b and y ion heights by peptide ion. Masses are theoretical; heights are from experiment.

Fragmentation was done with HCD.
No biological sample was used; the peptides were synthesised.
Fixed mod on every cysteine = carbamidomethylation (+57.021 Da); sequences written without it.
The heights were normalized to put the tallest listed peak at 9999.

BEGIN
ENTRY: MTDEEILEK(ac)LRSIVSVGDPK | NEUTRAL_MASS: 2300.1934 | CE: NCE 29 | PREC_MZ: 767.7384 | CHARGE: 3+
m/z | I | Annotation
147.113 | 1500 | y1
233.095 | 1999 | b2
244.166 | 9999 | y2
348.122 | 500 | b3
416.214 | 500 | y4
477.165 | 500 | b4
529.304 | 400 | y10^2+
602.314 | 300 | y6
606.208 | 1000 | b5
670.898 | 500 | y12^2+
701.383 | 400 | y7
735.420 | 1999 | y13^2+
791.962 | 3899 | y14^2+
848.504 | 3300 | y15^2+
913.025 | 1800 | y16^2+
977.546 | 1600 | y17^2+
1035.060 | 4599 | y18^2+
1085.584 | 2199 | y19^2+
END

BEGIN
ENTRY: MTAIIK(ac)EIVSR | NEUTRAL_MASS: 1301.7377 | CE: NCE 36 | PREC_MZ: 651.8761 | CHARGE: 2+
m/z | I | Annotation
175.119 | 1200 | y1
233.095 | 1800 | b2
262.151 | 1500 | y2
304.133 | 3401 | b3
361.219 | 1400 | y3
387.229 | 400 | y6^2+
417.217 | 1000 | b4
443.771 | 800 | y7^2+
474.303 | 2300 | y4
530.301 | 100 | b5
603.346 | 4099 | y5
773.452 | 8100 | y6
886.536 | 9999 | y7
999.620 | 3401 | y8
1070.657 | 3999 | y9
1171.704 | 1200 | y10
END

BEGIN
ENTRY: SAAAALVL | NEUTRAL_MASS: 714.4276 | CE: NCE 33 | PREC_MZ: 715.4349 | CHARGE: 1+
m/z | I | Annotation
159.076 | 600 | b2
230.114 | 2700 | b3
231.170 | 700 | y2
301.151 | 4599 | b4
372.188 | 9999 | b5
485.272 | 5497 | b6
584.340 | 800 | b7
END

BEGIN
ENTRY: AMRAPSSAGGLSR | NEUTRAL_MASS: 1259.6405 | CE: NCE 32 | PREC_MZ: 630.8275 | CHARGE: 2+
m/z | I | Annotation
175.119 | 5478 | y1
203.085 | 1369 | b2
262.151 | 822 | y2
359.186 | 3425 | b3
416.220 | 822 | y9^2+
430.223 | 1233 | b4
443.714 | 685 | b10^2+
529.789 | 1644 | y11^2+
595.309 | 685 | y12^2+
647.347 | 822 | y7
734.379 | 1233 | y8
829.398 | 1233 | b9
831.432 | 9999 | y9
886.420 | 3152 | b10
902.469 | 6303 | y10
999.504 | 1644 | b11
1058.570 | 822 | y11
1086.536 | 2054 | b12
END

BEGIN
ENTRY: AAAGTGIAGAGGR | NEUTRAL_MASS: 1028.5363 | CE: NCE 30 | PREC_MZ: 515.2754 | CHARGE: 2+
m/z | I | Annotation
143.081 | 3899 | b2
175.119 | 100 | y1
214.119 | 1400 | b3
232.140 | 200 | y2
271.140 | 800 | b4
289.162 | 1000 | y3
360.199 | 600 | y4
380.209 | 400 | y9^2+
408.720 | 200 | y10^2+
417.220 | 5200 | y5
429.209 | 600 | b6
444.238 | 400 | y11^2+
479.757 | 200 | y12^2+
488.258 | 9999 | y6
542.293 | 400 | b7
601.342 | 2099 | y7
658.363 | 8197 | y8
741.389 | 200 | b10
759.411 | 2900 | y9
816.432 | 5097 | y10
887.469 | 2900 | y11
END

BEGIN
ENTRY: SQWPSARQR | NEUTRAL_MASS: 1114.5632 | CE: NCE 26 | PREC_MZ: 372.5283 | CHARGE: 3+
m/z | I | Annotation
175.119 | 300 | y1
216.098 | 1700 | b2
309.178 | 400 | y5^2+
357.704 | 5698 | y6^2+
450.744 | 9999 | y7^2+
514.773 | 300 | y8^2+
617.348 | 200 | y5
714.401 | 300 | y6
END